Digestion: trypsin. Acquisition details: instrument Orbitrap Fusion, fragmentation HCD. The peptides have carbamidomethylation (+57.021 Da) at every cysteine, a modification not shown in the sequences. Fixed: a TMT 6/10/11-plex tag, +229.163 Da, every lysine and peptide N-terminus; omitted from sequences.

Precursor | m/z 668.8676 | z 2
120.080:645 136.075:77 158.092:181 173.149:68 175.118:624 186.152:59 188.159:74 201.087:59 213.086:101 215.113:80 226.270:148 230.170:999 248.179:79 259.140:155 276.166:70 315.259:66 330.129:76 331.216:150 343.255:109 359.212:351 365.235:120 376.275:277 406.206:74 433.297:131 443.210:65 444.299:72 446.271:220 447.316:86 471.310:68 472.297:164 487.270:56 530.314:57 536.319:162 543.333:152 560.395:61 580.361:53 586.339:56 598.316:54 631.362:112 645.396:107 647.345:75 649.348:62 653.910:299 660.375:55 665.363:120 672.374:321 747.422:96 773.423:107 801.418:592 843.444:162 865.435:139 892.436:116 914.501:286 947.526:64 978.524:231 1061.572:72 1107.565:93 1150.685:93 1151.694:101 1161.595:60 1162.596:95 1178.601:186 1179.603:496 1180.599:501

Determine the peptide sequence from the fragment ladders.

Precursor m/z 668.8676 at 2+ works out to 1335.721 Da neutral mass.

Start at 19.018 (water plus a proton) and follow the y series from the C-terminus:
y1 175.118: +156.100 = R
y2 276.166: +101.048 = T
y4 536.319: +260.153 = a gap (could be F + L/I, in either order)
y5 665.363: +129.044 = E
y7 865.435: +200.072 = a gap (could be A + E, in either order)
y8 978.524: +113.089 = L/I
Subtracting the last y ion from MH+: 358.20 = E with the terminal +229.16

Series: b; read from: N-terminus; start: a proton (1.007):
b1 359.212: +358.205 = E with the terminal +229.16
b2 472.297: +113.085 = L/I
b3 543.333: +71.036 = A
b4 672.374: +129.041 = E
b5 801.418: +129.044 = E
b6 914.501: +113.083 = L/I
b7 1061.572: +147.071 = F
Last b -> MH+ - H2O (whole peptide): 257.15 = a gap (could be R + T, in either order)

It matches EIAEELFTR, which is 1335.724 Da by calculation. Telling L from I takes more than these masses.

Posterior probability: 99%
Identified fragments: 120.08 imm(F), 158.09 y1-17, 175.12 y1, 201.09 internal-AE, 230.17 whole tag, 259.14 y2-17, 276.17 y2, 330.13 internal-AEE, 331.22 a1, 359.21 b1, 406.21 y3-17, 443.21 internal-IAEE, 444.30 a2, 472.30 b2, 536.32 y4, 543.33 b3, 647.35 y5-18, 665.36 y5, 672.37 b4, 773.42 a5, 801.42 b5, 865.44 y7, 914.50 b6, 978.52 y8, 1061.57 b7